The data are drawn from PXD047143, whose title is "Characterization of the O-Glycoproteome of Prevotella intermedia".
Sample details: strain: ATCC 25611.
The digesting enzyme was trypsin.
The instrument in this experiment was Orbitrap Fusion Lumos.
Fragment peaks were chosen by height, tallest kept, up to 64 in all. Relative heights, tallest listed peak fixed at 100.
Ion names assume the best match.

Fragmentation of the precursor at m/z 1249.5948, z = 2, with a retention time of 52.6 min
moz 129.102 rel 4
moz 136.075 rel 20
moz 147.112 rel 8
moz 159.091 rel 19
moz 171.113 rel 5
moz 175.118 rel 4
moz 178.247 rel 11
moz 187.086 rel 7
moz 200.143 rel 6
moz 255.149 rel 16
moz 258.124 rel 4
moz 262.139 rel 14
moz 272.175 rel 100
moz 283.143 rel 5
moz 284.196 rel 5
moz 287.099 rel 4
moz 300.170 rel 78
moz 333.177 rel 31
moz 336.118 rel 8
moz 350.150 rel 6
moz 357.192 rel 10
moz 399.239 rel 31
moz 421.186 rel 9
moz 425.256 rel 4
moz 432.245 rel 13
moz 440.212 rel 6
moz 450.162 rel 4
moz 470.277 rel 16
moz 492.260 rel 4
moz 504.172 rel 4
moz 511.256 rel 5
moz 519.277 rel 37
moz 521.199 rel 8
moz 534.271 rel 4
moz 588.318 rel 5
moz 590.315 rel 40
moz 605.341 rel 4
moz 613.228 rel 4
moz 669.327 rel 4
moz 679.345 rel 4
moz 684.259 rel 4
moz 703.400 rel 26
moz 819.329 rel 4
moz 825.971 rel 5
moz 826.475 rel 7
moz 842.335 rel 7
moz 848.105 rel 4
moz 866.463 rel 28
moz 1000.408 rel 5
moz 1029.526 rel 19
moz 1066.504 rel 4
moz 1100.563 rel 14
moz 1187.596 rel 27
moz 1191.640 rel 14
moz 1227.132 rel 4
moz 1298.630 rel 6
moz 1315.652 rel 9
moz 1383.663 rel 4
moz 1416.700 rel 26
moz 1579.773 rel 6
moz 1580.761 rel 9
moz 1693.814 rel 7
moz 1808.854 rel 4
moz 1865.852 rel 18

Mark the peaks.
147.11 -> y1, 262.14 -> y2, 333.18 -> y3, 432.25 -> y4, 519.28 -> y5, 590.32 -> y6, 703.40 -> y7, 866.46 -> y8, 1029.53 -> y9, 1100.56 -> y10, 1187.60 -> y11, 1315.65 -> y12, 1416.70 -> y13, 1579.77 -> y14, 1693.81 -> y15, 1865.85 -> y17, 300.17 -> b2, 399.24 -> b3, 470.28 -> b4, 129.10 -> y1-H2O, 1298.63 -> y12-NH3, 272.18 -> a2, 171.11 -> internal VA, 284.20 -> internal IVA, 287.10 -> internal GDN, 336.12 -> internal YGD, 450.16 -> internal YGDN, 511.26 -> internal AYYL, 136.08 -> imm(Y), 159.09 -> imm(W)

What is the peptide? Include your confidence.
WIVAYGDNYTQSAYYLASVADK
Est. probability: 99%